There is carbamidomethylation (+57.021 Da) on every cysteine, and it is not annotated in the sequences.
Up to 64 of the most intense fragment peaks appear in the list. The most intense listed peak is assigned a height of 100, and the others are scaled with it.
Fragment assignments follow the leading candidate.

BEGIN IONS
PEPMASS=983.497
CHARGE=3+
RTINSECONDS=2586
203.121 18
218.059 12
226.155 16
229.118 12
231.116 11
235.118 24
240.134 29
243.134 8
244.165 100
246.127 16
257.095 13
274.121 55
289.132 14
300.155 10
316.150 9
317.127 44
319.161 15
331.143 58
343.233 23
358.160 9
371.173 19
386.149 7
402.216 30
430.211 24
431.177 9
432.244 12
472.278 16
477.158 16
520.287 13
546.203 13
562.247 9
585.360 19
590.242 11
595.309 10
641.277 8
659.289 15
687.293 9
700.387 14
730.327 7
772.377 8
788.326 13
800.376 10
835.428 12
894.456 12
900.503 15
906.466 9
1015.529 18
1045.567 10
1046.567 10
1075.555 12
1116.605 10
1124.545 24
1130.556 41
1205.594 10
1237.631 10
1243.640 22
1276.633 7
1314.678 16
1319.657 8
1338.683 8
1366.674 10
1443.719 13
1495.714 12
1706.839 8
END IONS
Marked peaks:
244.165	y2 +PK
343.233	y3 +V
472.278	y4 +E
585.360	y5 +I
700.387	y6 +D
900.503	y8 +SL
1015.529	y9 +D
1130.556	y10 +D
1243.640	y11 +I
1314.678	y12 +A
1443.719	y13 +E
274.121	b2 +IC
331.143	b3 +G
430.211	b4 +V
590.242	b5 +C
687.293	b6 +P
800.376	b7 +I
1319.657	b12
226.155	y2-H2O
246.127	a2
402.216	a4
562.247	a5
218.059	internal-CG
229.118	internal-VE
235.118	internal-PH
243.134	internal-IE
300.155	internal-VEA
316.150	internal-SVE
317.127	internal-CGV
358.160	internal-DIE
371.173	internal-CPI
431.177	internal-IDDS
477.158	internal-CGVC
520.287	internal-PHTLA
Best candidate: ICGVCPIPHTLASVEAIDDSLDIEVPK 0.99
Elemental formula: C128H210N32O43S2
Theoretical neutral mass: 2947.4671 Da
Bonds covered: 18 of 26
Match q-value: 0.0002
From protein: Coenzyme F420 hydrogenase subunit alpha (frhA, P19496)
Protein positions: 62-88
Taxon: Methanothermobacter thermautotrophicus
Residues the ladder does not order: I1-C2, P8-A12, S13-V14, S20-L21, P26-K27
Apparently also in the isolation window: MVAGLEEITEGELYIGDK [z=2] - b2 231.116, y3 319.161, y4 432.244, y5 595.309, y8 894.456, y10 1124.545, y11 1237.631, y12 1366.674, y13 1495.714

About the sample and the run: Proteins were proteolysed with trypsin. Instrument used: Q Exactive. Fragmentation used: HCD.